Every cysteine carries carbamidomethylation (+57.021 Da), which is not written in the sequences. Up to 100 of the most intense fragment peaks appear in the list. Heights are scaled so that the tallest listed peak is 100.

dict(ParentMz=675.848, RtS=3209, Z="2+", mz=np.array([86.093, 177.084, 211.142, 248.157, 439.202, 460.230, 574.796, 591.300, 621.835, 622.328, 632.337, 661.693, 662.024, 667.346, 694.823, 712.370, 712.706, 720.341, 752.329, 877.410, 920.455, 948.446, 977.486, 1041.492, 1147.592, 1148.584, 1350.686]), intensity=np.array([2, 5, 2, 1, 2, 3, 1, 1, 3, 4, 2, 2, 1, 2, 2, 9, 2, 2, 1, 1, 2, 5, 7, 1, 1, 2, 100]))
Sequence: LPVELDHDAAISA [0.65]
Observed mass: 1349.681 Da
Assigned peaks: 1350.686 = precursor, 177.084 = y2, 622.328 = b12-H2O^2, 460.230 = b8^2, 211.142 = b2, 667.346 = precursor-NH3^2, 1041.492 = y10

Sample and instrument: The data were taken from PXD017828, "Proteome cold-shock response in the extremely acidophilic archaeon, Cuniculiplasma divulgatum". Source organism: Cuniculiplasma divulgatum. The proteins underwent trypsin digestion.